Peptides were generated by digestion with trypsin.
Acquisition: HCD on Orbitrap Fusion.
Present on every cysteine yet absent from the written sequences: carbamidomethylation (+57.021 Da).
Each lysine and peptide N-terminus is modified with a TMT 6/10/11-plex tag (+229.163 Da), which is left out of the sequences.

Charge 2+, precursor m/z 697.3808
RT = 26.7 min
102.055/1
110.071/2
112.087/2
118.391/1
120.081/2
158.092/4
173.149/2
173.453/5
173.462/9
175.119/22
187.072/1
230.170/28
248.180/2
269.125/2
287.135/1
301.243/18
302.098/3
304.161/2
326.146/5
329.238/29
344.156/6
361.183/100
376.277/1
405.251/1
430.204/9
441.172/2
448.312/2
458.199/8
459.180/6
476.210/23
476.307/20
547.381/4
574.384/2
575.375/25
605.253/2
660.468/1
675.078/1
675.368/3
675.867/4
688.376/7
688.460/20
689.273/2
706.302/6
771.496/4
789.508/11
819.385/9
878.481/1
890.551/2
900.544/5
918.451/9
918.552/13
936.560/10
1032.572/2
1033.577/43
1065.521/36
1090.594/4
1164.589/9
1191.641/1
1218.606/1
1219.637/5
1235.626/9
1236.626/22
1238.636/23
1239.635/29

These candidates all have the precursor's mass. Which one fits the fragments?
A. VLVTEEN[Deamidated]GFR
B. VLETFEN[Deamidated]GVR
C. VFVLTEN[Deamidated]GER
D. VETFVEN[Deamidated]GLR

Candidate C. The matched b and y ions number 5 for A, 4 for B, 18 for C and 5 for D.

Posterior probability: 0.99
Labelled peaks:
175.119: y1 +R
304.161: y2 +E
361.183: y3 +G
476.210: y4 +N[Deamidated]
605.253: y5 +E
706.302: y6 +T
819.385: y7 +L
918.451: y8 +V
1065.521: y9 +F
329.238: b1 +V
476.307: b2 +F
575.375: b3 +V
688.460: b4 +L
789.508: b5 +T
918.552: b6 +E
1033.577: b7 +N[Deamidated]
1090.594: b8 +G
1219.637: b9 +E
158.092: y1-NH3
287.135: y2-NH3
344.156: y3-NH3
458.199: y4-H2O
459.180: y4-NH3
689.273: y6-NH3
771.496: b5-H2O
900.544: b6-H2O
301.243: a1
448.312: a2
547.381: a3
660.468: a4
890.551: a6
1191.641: a9
688.376: precursor-H2O++
187.072: internal GE
302.098: internal EN[Deamidated]G
102.055: imm(E)
112.087: imm(R-NH3)
120.081: imm(F)
230.170: tag ion